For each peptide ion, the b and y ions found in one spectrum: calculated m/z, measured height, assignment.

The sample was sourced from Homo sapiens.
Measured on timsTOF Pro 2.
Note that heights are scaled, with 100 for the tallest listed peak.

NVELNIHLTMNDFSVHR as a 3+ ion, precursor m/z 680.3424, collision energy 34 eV
312.178  17% y2;
343.161  20% b3;
380.690  26% y6++;
411.246  19% y3;
437.712  22% y7++;
456.245  27% b4;
498.278  34% y4;
503.232  23% y8++;
553.756  24% y9++;
610.298  25% y10++;
645.347  22% y5;
678.828  15% y11++;
683.372  13% b6;
697.840  13% b12++;
735.370  19% y12++;
760.374  17% y6;
771.375  12% b13++;
792.391  24% y13++;
848.933  22% y14++;
864.425  13% b15++;
874.417  18% y7;
913.454  100% y15++;
933.515  20% b8;
962.989  13% y16++;
1005.457  28% y8;
1106.505  14% y9;
1165.603  17% b10;
1219.589  13% y10;
1279.646  13% b11;
1356.648  11% y11;
1394.673  12% b12

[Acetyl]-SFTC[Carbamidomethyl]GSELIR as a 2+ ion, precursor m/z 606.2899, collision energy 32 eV
277.118  100% b2;
674.383  51% y6;
935.461  56% y8;
1037.461  30% b9;
1082.530  58% y9

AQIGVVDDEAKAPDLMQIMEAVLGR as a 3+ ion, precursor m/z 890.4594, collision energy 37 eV
200.103  53% b2;
313.187  43% b3;
345.224  24% y3;
444.293  35% y4;
444.752  60% y8++;
469.277  45% b5;
508.781  70% y9++;
515.330  70% y5;
568.345  26% b6;
574.302  100% y10++;
599.309  82% b12++;
644.373  38% y6;
683.372  27% b7;
736.884  55% y13++;
772.402  57% y14++;
775.413  67% y7;
798.399  20% b8;
827.411  30% b16++;
871.968  62% y16++;
888.497  34% y8;
891.441  31% b17++;
927.442  26% b9;
936.490  52% y17++;
947.983  55% b18++;
994.003  76% y18++;
998.479  6% b10;
1016.556  30% y9;
1051.516  55% y19++;
1078.024  43% b20++;
1101.051  32% y20++;
1113.543  32% b21++;
1126.574  31% b11;
1147.596  37% y10;
1150.585  35% y21++;
1163.077  45% b22++;
1179.096  45% y22++;
1197.611  60% b12;
1219.619  40% b23++;
1235.638  45% y23++;
1248.130  39% b24++;
1260.680  39% y11;
1472.760  40% y13;
1522.775  46% b15

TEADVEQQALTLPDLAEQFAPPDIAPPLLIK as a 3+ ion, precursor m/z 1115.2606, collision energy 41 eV
516.230  66% b5;
587.366  100% y11++;
645.273  38% b6;
680.471  70% y6;
751.508  37% y7;
773.331  62% b7;
860.488  7% y16++;
901.390  35% b8;
972.427  70% b9;
979.619  50% y9;
1023.070  66% y19++;
1076.671  8% y10;
1085.511  66% b10;
1130.135  58% y21++;
1173.724  84% y11;
1186.559  18% b11;
1244.761  50% y12;
1299.643  54% b12;
1624.807  7% b15

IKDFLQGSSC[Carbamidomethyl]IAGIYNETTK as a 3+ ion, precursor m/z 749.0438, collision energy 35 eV
242.186  7% b2;
248.160  6% y2;
349.208  16% y3;
357.213  8% b3;
373.216  9% b6++;
378.182  10% y6++;
401.727  12% b7++;
434.724  12% y7++;
445.243  12% b8++;
463.235  12% y8++;
478.251  9% y4;
488.759  14% b9++;
498.753  13% y9++;
504.282  9% b4;
555.295  10% y10++;
568.774  27% b10++;
592.294  15% y5;
617.366  12% b5;
625.316  13% b11++;
635.311  6% y11++;
660.834  21% b12++;
678.827  18% y12++;
689.345  12% b13++;
722.343  6% y13++;
745.424  26% b6;
745.887  10% b14++;
750.854  8% y14++;
755.357  46% y6;
802.446  8% b7;
814.883  6% y15++;
827.419  8% b15++;
868.441  18% y7;
871.425  10% y16++;
884.440  7% b16++;
889.478  5% b8;
925.463  100% y8;
948.962  10% b17++;
976.510  15% b9;
996.500  64% y9;
999.485  4% b18++;
1002.473  2% y18++;
1066.520  7% y19++;
1109.584  11% y10;
1136.541  14% b10;
1249.625  6% b11;
1269.614  6% y11;
1320.662  5% b12;
1356.646  5% y12;
1377.683  6% b13;
1490.767  4% b14

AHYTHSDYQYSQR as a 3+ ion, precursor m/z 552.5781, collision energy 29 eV
303.178  31% y2;
349.156  77% b6++;
372.167  40% b3;
390.210  88% y3;
406.670  92% b7++;
473.214  74% b4;
552.231  89% b9++;
553.273  100% y4;
592.260  69% y9++;
677.278  81% b11++;
681.331  53% y5;
697.305  45% b6;
724.315  85% y11++;
741.308  67% b12++;
792.845  94% y12++;
812.332  64% b7;
844.395  30% y6;
959.422  77% y7;
975.396  32% b8;
1046.454  57% y8;
1103.454  83% b9;
1183.513  46% y9

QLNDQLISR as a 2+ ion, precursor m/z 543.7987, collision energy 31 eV
356.193  100% b3;
375.235  71% y3;
471.220  46% b4;
616.378  46% y5;
712.362  20% b6;
731.405  63% y6;
845.448  52% y7;
958.532  17% y8

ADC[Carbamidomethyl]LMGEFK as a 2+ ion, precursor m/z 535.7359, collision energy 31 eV
294.181  59% y2;
347.102  15% b3;
423.224  28% y3;
480.245  27% y4;
591.227  20% b5;
611.286  100% y5;
724.370  26% y6;
884.400  27% y7;
999.427  17% y8

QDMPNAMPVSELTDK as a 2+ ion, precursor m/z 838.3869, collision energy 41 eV
244.093  11% b2;
262.140  16% y2;
363.187  19% y3;
375.133  33% b3;
476.271  32% y4;
586.229  14% b5;
605.314  15% y5;
657.266  14% b6;
692.346  7% y6;
788.307  21% b7;
791.415  14% y7;
885.359  5% b8;
888.467  100% y8;
984.428  14% b9;
1019.508  33% y9;
1090.545  14% y10;
1204.588  11% y11;
1301.641  22% y12

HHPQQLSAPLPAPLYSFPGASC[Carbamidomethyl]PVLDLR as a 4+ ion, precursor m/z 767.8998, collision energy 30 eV
356.721  56% y6++;
414.709  74% b7++;
450.228  51% b8++;
498.754  64% b9++;
516.314  27% y4;
555.296  66% b10++;
592.808  70% y11++;
603.823  37% b11++;
615.382  5% y5;
628.295  37% b5;
639.341  40% b12++;
666.342  57% y12++;
712.435  61% y6;
741.379  33% b6;
744.410  75% b14++;
825.941  44% b15++;
828.411  22% b7;
869.457  47% b16++;
872.466  25% y7;
896.459  52% y16++;
899.448  12% b8;
942.991  100% b17++;
959.498  61% y8;
980.503  40% y18++;
996.501  33% b9;
1020.029  44% b19++;
1030.535  60% y9;
1055.547  46% b20++;
1085.572  43% y20++;
1087.556  11% y10;
1099.063  43% b21++;
1109.585  37% b10;
1179.078  47% b22++;
1184.609  31% y11;
1277.675  5% b12;
1331.678  35% y12

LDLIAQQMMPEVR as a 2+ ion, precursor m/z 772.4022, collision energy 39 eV
229.118  16% b2;
274.187  17% y2;
342.202  100% b3;
403.230  11% y3;
455.286  26% b4;
500.283  54% y4;
526.324  35% b5;
631.323  55% y5;
654.382  34% b6;
762.364  46% y6;
782.441  18% b7;
890.422  74% y7;
913.481  11% b8;
1018.481  69% y8;
1044.522  4% b9;
1089.518  55% y9;
1202.602  8% y10;
1315.686  14% y11

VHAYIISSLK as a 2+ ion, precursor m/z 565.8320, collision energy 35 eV
237.135  37% b2;
308.172  11% b3;
347.229  27% y3;
434.261  24% y4;
471.235  12% b4;
547.345  31% y5;
584.319  36% b5;
660.429  20% y6;
697.403  25% b6;
784.435  14% b7;
823.492  84% y7;
871.467  6% b8;
894.529  100% y8;
984.551  14% b9;
1031.588  24% y9